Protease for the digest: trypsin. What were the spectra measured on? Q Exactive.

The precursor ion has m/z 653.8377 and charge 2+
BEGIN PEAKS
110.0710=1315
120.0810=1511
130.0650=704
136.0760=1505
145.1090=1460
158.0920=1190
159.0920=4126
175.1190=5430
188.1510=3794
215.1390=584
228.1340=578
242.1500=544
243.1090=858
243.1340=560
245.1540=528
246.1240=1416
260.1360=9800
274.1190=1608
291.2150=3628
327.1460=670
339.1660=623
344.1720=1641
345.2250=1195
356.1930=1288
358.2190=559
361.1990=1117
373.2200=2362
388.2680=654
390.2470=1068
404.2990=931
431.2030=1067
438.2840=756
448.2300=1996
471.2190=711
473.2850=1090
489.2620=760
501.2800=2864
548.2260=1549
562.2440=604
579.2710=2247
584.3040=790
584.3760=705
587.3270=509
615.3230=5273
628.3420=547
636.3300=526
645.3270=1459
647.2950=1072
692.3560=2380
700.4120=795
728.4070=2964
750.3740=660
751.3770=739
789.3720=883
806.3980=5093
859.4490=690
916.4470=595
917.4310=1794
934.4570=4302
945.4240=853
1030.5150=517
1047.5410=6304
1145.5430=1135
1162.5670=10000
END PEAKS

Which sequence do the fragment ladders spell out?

The precursor ion at m/z 653.8377 carries charge 2+, so its neutral mass is 1305.661 Da.

The y series goes from the C-terminus, and its starting value is water plus a proton (19.018):
y1 175.1190: +156.1012 = R
y2 361.1990: +186.0800 = W
y3 448.2300: +87.0310 = S
y4 579.2710: +131.0410 = M
y5 692.3560: +113.0850 = L/I
y6 806.3980: +114.0420 = N
y7 934.4570: +128.0590 = Q
y8 1047.5410: +113.0840 = L/I
From the end of the y ladder to the whole peptide (MH+): 259.13 = D with the terminal +144.10

b ladder, read from the N-terminal end, beginning with a proton (1.007):
b1 260.1360: +259.1287 = D with the terminal +144.10
b2 373.2200: +113.0840 = L/I
b3 501.2800: +128.0600 = Q
b4 615.3230: +114.0430 = N
b5 728.4070: +113.0840 = L/I
b6 859.4490: +131.0420 = M
From: last b ion; to: whole peptide (MH+ - H2O); difference: 429.21 = residues not identified by this step

For the matched peptide, [+144.1021]-DLQNLMSWR, the calculated mass is 1305.662 Da. The steps do not tell L from I, so the letters chosen there are not shown by the ladders.

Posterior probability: 0.99
Annotated peaks: [(145.1090, "intact tag"), (158.0920, "y(1)-NH3"), (159.0920, "W immonium"), (175.1190, "y(1)"), (228.1340, "internal NL"), (242.1500, "internal LQ"), (243.1090, "internal QN"), (246.1240, "internal SW-CO"), (260.1360, "b(1)"), (274.1190, "internal SW"), (344.1720, "y(2)-NH3"), (345.2250, "a(2)"), (356.1930, "internal LQN"), (361.1990, "y(2)"), (373.2200, "b(2)"), (431.2030, "y(3)-NH3"), (448.2300, "y(3)"), (473.2850, "a(3)"), (501.2800, "b(3)"), (562.2440, "y(4)-NH3"), (579.2710, "y(4)"), (587.3270, "a(4)"), (615.3230, "b(4)"), (645.3270, "precursor-NH3(2+)"), (692.3560, "y(5)"), (700.4120, "a(5)"), (728.4070, "b(5)"), (789.3720, "y(6)-NH3"), (806.3980, "y(6)"), (859.4490, "b(6)"), (916.4470, "y(7)-H2O"), (917.4310, "y(7)-NH3"), (934.4570, "y(7)"), (1030.5150, "y(8)-NH3"), (1047.5410, "y(8)")]